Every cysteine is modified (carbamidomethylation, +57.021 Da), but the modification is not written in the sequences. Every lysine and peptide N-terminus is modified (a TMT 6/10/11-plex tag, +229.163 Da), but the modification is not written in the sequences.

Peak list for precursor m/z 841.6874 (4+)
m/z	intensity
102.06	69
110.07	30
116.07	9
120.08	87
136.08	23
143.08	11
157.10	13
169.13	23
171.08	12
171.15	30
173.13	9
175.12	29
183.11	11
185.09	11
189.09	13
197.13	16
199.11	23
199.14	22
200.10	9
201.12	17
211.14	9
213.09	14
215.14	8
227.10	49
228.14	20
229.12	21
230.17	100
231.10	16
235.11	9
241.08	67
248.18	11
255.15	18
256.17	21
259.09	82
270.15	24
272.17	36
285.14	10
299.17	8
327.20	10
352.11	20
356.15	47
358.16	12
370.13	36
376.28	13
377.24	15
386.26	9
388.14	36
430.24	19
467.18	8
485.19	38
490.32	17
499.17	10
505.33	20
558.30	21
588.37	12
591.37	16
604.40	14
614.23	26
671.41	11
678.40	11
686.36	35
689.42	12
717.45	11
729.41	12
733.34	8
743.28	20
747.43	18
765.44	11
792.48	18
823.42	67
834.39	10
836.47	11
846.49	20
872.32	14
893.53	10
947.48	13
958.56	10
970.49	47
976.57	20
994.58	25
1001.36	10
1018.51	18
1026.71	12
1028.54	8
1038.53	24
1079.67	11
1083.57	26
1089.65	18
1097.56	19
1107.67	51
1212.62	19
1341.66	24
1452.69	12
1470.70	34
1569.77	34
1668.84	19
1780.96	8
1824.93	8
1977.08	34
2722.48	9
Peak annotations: y1 = 175.12; y6 = 733.34; y7 = 834.39; y8 = 947.48; y9 = 1018.51; y13 = 1780.96; y15 = 1977.08; b1 = 377.24; b2 = 490.32; b3 = 591.37; b4 = 678.40; b5 = 765.44; b6 = 836.47; b8 = 1038.53; y19-NH3(2+) = 1212.62; b5-H2O = 747.43; immonium E = 102.06; immonium F = 120.08; immonium Y = 136.08; whole tag = 230.17
Sequences that fit:
#1 FITSSASDFSDPVYKEIAITNGCINR	0.99
Calculated mass: 3362.7222 Da | Share of listed intensity explained: 25% | Backbone bonds with an ion: 14 of 25 | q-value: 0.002 | Residues whose order the peaks leave open: S7-D8, F9-D11, P12-V13, Y14-I17, N21-N25

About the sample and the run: Sample from Homo sapiens. Sample conditions: strain: iPSC line with NKX2-1 GFP and SFTPC tdTomato reporters; material: iPSC-derived alveolar epithelial type 2 cells; genotype: doxycycline-inducible KRAS G12D in AAVS1; extract: whole proteome; tmt mix: doxycycline vs vehicle. Digest: trypsin. Instrument = Q Exactive HF-X. Fragment m/z values are singly charged equivalents where a charge could be assigned, and as recorded otherwise.